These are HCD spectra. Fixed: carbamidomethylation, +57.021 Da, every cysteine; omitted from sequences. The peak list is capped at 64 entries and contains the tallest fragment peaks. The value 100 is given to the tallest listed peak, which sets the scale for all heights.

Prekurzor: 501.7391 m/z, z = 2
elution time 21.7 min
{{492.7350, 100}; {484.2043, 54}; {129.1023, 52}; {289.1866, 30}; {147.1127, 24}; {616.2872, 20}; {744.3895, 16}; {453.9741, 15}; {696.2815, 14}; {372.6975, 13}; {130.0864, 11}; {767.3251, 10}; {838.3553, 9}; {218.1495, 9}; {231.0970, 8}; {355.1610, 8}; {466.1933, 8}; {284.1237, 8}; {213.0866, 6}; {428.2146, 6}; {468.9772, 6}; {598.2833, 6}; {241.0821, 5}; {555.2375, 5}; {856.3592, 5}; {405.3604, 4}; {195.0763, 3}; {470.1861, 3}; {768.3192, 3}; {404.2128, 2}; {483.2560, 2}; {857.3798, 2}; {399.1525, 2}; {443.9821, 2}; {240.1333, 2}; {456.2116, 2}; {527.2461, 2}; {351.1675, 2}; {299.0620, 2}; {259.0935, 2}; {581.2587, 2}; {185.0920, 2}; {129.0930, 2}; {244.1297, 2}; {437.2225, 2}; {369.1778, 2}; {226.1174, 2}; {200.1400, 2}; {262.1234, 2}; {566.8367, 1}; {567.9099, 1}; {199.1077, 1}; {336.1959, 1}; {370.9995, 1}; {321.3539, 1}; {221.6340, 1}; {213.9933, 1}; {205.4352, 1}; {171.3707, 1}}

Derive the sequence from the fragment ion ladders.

The precursor is at m/z 501.7391, its charge is 2+, and its neutral mass is 1001.464 Da.

y-ion series, C-terminus onward, starting at 19.018 (water plus a proton):
y1 147.1127: +128.0949 = K
y2 218.1495: +71.0368 = A
y3 289.1866: +71.0371 = A
y4 404.2128: +115.0262 = D
y6 616.2872: +212.0744 = a mass that would fit D + P
y7 744.3895: +128.1023 = K
Last y ion to whole peptide (MH+): 258.08 = maybe E + E

For the b series, read from the N-terminus and start from a proton (1.007):
b2 259.0935: +258.0862 = maybe E + E
b? 856.3592: +597.2657 = an unassigned stretch
Final b -> MH+ less water: 128.10 = K

These steps get as far as <gap 258.0862>K<gap 212.0744>DAAK, leaving the gaps open.

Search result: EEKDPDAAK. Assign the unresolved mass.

EE weighs 258.085, for the gap of 258.0862.
DP weighs 212.080, for the gap of 212.0744.
Total: 1001.467 Da calculated, 1001.464 Da from the precursor.

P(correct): 0.99
Labelled peaks:
y1-18	129.1023
y1-17	130.0864
y1	147.1127
internal DP-28	185.0920
y2-18	200.1400
internal DP	213.0866
y2	218.1495
a2	231.0970
b2-18	241.0821
internal KD	244.1297
b2	259.0935
internal PDA	284.1237
y3	289.1866
internal PDAA	355.1610
b3-18	369.1778
y7^2	372.6975
internal DPDA	399.1525
y4	404.2128
y8-18^2	428.2146
y8^2	437.2225
internal KDPD	456.2116
y5-18	483.2560
b4-18	484.2043
prec-18^2	492.7350
b5-18	581.2587
y6-18	598.2833
y6	616.2872
b6-18	696.2815
y7	744.3895
b7-18	767.3251
b8-18	838.3553
b8	856.3592